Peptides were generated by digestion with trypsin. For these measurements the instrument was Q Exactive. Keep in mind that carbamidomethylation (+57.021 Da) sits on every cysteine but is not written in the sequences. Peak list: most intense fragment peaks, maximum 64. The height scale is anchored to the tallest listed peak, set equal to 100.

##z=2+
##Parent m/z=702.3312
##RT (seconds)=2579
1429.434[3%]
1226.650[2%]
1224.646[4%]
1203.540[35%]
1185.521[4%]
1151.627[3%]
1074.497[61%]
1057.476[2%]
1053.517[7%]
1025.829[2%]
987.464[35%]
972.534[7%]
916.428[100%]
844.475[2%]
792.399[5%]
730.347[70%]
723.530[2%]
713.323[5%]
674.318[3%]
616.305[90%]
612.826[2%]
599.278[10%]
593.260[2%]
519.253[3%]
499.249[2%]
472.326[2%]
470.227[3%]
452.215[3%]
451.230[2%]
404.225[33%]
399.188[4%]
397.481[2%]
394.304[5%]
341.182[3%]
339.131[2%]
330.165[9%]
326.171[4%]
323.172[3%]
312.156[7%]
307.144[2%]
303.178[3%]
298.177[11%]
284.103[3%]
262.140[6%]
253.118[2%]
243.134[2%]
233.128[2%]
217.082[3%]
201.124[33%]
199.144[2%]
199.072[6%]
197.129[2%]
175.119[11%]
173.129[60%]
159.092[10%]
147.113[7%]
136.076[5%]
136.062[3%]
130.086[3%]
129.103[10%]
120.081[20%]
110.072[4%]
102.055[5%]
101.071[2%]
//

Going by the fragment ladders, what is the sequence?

The neutral mass is 1402.648 Da for the 2+ precursor at m/z 702.3312.

Reading from the C-terminal end, the y series starts at water plus a proton (19.018):
y1 175.119: +156.101 = R
y2 303.178: +128.059 = Q
y3 404.225: +101.047 = T
y4 519.253: +115.028 = D
y5 616.305: +97.052 = P
y6 730.347: +114.042 = N
y7 916.428: +186.081 = W
y8 987.464: +71.036 = A
y9 1074.497: +87.033 = S
y10 1203.540: +129.043 = E
Going from the last y ion to the whole peptide (MH+): 200.12 = perhaps L/I + S, or T + V (order unknown)

Series: b; read from: N-terminus; start: a proton (1.007):
b2 201.124: +200.117 = perhaps L/I + S, or T + V (order unknown)
b3 330.165: +129.041 = E
b ion 674.318: +344.153 = an unresolved gap

Sequence with mass gaps: (200.117 Da)ESAWNPDTQR.

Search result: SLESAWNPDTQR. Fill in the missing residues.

- SL: calculated 200.116, observed 200.117
Total: 1402.648 Da calculated, 1402.648 Da from the precursor.

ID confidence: very high, 99%
Peak annotations:
| m/z | ion |
|---|---|
| 101.071 | Q immonium |
| 102.055 | E immonium |
| 159.092 | W immonium |
| 173.129 | a2 |
| 175.119 | y1 |
| 199.072 | int(ES-H2O) |
| 201.124 | b2 |
| 217.082 | int(ES) |
| 243.134 | int(LE) |
| 303.178 | y2 |
| 312.156 | b3-H2O |
| 330.165 | b3 |
| 399.188 | b4-H2O |
| 404.225 | y3 |
| 470.227 | b5-H2O |
| 519.253 | y4 |
| 599.278 | y5-NH3 |
| 616.305 | y5 |
| 674.318 | b6 |
| 713.323 | y6-NH3 |
| 730.347 | y6 |
| 916.428 | y7 |
| 987.464 | y8 |
| 1057.476 | y9-NH3 |
| 1074.497 | y9 |
| 1185.521 | y10-H2O |
| 1203.540 | y10 |